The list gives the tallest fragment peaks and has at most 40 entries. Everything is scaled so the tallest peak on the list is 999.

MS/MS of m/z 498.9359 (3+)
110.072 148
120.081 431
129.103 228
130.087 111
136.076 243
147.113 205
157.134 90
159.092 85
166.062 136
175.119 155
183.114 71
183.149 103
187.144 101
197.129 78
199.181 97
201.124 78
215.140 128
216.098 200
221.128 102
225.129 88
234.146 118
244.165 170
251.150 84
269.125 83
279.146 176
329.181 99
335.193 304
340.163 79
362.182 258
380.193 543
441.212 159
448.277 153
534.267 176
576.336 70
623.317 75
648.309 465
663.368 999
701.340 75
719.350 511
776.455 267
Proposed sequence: (fo)-HLTPGNALSQITSK (confidence 0.90)
PTMs: formylation on the N-terminus
Formula: C64H107N19O22
Precursor error: +1.4 ppm
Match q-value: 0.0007
Protein's organism: Sordaria macrospora
Measured neutral mass: 1493.786 Da
Fragment matches: immonium H = 110.07, y1-18 = 129.10, y1-17 = 130.09, y1 = 147.11, b1 = 166.06, int LS-18 = 183.11, int LT-28 = 187.14, int LT-18 = 197.13, int LS = 201.12, int LT = 215.14, int SQ = 216.10, y2 = 234.15, a2 = 251.15, int PGN = 269.13, b2 = 279.15, int LSQ = 329.18, y3 = 335.19, int PGNA = 340.16, b3-18 = 362.18, b3 = 380.19, y4 = 448.28, b5 = 534.27, y5 = 576.34, b6 = 648.31, y6 = 663.37, b7-18 = 701.34, b7 = 719.35, y7 = 776.46

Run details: Sample from Sordaria macrospora. The sample: material: mycelium; medium: biomalt maize medium (BMM), liquid; time: 3 days growth; extract: anti-TagRFP-T pulldown, in-gel tryptic digest. The protein sample was treated with trypsin for digestion. Which instrument? Q Exactive HF. Fragment peaks have been charge-reduced to 1+ wherever their charge could be determined.